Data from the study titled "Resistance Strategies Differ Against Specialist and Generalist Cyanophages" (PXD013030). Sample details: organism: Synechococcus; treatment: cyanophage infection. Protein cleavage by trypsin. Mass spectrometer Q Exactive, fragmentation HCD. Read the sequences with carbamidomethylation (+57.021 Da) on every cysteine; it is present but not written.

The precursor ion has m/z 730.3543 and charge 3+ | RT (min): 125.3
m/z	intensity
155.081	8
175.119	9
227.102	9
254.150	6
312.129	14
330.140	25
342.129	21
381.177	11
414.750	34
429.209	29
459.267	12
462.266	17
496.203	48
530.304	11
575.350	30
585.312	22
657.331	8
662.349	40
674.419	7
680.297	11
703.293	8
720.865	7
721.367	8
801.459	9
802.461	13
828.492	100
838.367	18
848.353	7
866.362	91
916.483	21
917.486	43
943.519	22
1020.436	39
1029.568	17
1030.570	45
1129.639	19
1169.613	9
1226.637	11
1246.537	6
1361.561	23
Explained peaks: internal PG = 155.08, y1 = 175.12, internal PE = 227.10, internal PGV = 254.15, internal PED = 342.13, internal PGPE = 381.18, y8++ = 414.75, y4 = 462.27, internal PGPED = 496.20, y5 = 575.35, y11++ = 585.31, y13++ = 662.35, y6 = 674.42, b7 = 703.29, y8 = 828.49, a8 = 838.37, b8-H2O = 848.35, b8 = 866.36, y9 = 943.52, b10 = 1020.44, y11 = 1169.61, y12 = 1226.64, b12 = 1246.54, b13 = 1361.56
Leading candidate: ADTGRDSYPGPEDPGVISVTR 99%
Molecular formula: C92H145N27O35 | Calculated mass: 2188.0396 Da | Precursor error: +0.7 ppm | Share of listed intensity explained: 67% | Cleavages seen: 10 of 20 | Neutral mass: 2188.041 Da | Residues the ladder does not order: A1-S7, P11-E12, P14-G15, S18-T20